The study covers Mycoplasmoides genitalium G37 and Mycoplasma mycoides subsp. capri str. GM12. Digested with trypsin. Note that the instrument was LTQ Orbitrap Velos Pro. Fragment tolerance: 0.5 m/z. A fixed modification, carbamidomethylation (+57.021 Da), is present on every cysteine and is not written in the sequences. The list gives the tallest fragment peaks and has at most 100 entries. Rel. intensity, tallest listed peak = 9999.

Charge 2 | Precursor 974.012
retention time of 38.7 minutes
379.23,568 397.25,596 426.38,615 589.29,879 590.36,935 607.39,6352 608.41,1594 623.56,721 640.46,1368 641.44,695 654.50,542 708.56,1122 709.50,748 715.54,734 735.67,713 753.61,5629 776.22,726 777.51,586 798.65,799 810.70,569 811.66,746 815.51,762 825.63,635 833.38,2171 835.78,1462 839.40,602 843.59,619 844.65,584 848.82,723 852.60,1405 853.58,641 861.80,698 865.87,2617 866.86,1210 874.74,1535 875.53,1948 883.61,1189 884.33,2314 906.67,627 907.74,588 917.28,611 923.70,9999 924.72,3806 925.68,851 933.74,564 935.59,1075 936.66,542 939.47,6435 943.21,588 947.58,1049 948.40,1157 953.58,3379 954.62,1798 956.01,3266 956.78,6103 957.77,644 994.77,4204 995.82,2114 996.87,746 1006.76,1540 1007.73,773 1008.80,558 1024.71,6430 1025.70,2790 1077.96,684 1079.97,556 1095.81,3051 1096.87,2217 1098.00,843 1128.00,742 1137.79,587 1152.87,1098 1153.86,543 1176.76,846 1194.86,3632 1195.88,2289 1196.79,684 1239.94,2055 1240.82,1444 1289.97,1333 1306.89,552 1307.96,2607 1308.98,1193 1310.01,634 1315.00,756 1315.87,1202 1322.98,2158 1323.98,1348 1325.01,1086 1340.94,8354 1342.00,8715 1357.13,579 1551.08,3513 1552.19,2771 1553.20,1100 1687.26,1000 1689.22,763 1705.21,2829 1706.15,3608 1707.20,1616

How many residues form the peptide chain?
A total of 19 residues.

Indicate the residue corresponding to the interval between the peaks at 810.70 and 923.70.
Between the peaks lies a gap of 113.00, matching leucine or isoleucine (L/I), for which the residue mass is 113.08.

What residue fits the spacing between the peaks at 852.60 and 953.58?
Here the gap is 100.98, a match for threonine (T) with its residue mass of 101.05.

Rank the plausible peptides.
NKPNSVLGLATGSTPINTY
Match probability: 99%

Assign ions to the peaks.
| m/z | ion |
|---|---|
| 397.25 | y3 |
| 426.38 | a4 |
| 607.39 | y5 |
| 608.41 | y5 isotope |
| 623.56 | b6-NH3 |
| 640.46 | b6 |
| 641.44 | b6 isotope |
| 708.56 | y6 |
| 735.67 | b7-H2O |
| 753.61 | b7 |
| 777.51 | y7-H2O |
| 810.70 | b8 |
| 833.38 | b17++ |
| 852.60 | y8 |
| 853.58 | y8 isotope |
| 906.67 | b9-NH3 |
| 917.28 | y18++ |
| 923.70 | b9 |
| 924.72 | b9 isotope |
| 935.59 | y9-H2O |
| 953.58 | y9 |
| 954.62 | y9 isotope |
| 994.77 | b10 |
| 995.82 | b10 isotope |
| 1006.76 | y10-H2O |
| 1024.71 | y10 |
| 1025.70 | y10 isotope |
| 1095.81 | b11 |
| 1096.87 | b11 isotope |
| 1137.79 | y11 |
| 1152.87 | b12 |
| 1153.86 | b12 isotope |
| 1176.76 | y12-H2O |
| 1194.86 | y12 |
| 1195.88 | y12 isotope |
| 1239.94 | b13 |
| 1240.82 | b13 isotope |
| 1289.97 | y13-H2O |
| 1307.96 | y13 |
| 1308.98 | y13 isotope |
| 1322.98 | b14-H2O |
| 1323.98 | b14-H2O isotope |
| 1340.94 | b14 |
| 1342.00 | b14 isotope |
| 1551.08 | b16 |
| 1552.19 | b16 isotope |
| 1705.21 | y17 |
| 1706.15 | y17 isotope |

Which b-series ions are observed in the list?
b6, b7, b8, b9, b10, b11, b12, b13, b14, b16 and b17.

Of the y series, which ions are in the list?
y3, y5, y6, y8, y9, y10, y11, y12, y13, y17 and y18.